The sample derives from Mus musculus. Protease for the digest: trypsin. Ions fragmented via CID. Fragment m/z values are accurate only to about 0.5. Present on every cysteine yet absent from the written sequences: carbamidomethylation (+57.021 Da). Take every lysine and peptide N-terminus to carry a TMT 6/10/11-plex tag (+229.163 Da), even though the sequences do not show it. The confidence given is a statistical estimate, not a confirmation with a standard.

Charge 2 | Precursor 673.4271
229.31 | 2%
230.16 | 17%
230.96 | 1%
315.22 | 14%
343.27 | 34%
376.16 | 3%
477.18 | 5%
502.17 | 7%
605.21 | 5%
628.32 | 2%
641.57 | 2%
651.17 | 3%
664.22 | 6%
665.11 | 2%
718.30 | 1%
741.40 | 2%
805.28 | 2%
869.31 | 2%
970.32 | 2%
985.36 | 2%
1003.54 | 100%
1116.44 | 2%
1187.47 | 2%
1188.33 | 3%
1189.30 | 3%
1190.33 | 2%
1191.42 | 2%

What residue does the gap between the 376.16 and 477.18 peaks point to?
It works out to 101.02, which fits threonine (T) (residue mass 101.05).

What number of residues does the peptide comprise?
Number of residues: 8.

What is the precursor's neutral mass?
The expression (m/z − 1.00728) × 2 evaluates to 1344.840 Da.

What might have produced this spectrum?
IPTSLQTK (confidence 99%)

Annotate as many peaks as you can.
a1 (315.22); b1 (343.27); y1 (376.16); y2 (477.18); y7^2+ (502.17); y3 (605.21); b4 (628.32); precursor-18^2+ (664.22); b5 (741.40); y5 (805.28); b6 (869.31); y7 (1003.54)

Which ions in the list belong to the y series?
y1, y2, y3, y5 and y7.